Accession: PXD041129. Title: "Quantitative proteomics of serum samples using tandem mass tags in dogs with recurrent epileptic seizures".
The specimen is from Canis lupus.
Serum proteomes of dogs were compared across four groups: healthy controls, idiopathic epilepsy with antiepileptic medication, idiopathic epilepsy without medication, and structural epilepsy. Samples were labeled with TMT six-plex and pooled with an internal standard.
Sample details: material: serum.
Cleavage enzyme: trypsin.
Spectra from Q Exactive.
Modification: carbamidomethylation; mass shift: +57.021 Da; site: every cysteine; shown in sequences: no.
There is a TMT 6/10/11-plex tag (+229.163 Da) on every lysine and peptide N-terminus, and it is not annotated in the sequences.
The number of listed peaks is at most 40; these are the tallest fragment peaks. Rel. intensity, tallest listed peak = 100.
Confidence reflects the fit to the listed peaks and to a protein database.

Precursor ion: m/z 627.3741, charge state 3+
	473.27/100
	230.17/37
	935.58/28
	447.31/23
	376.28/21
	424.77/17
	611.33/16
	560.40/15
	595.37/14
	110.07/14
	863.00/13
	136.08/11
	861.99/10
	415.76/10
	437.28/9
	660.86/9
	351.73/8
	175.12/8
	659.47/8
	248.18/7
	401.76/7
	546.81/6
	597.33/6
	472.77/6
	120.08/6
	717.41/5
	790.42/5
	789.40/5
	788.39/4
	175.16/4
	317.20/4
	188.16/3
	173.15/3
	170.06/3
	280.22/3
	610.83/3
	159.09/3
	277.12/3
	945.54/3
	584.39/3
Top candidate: KNEN(+0.98)FEVIAK - 0.90 / KN(+0.98)ENFEVIAK - 0.10
The doubt is over which residue is modified.
Elemental formula: C77[13C]12H145N16[15N]3O24; Precursor mass error: -1.0 ppm; Intensity explained: 62%; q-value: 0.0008; From protein: Complement C3 (C3, A0A8C0NYP3); Observed mass: 1879.100 Da; Stretches of unproven order: K1-E3
Ions assigned (top candidate):
- Imm-F, 120.08
- tag ion, 230.17
- internal FE, 277.12
- y1, 376.28
- b3^2, 415.76
- y2, 447.31
- b4^2, 473.27
- b5^2, 546.81
- y3, 560.40
- b6^2, 611.33
- y4, 659.47
- b7^2, 660.86
- b8^2, 717.41
- y6, 935.58
- b4, 945.54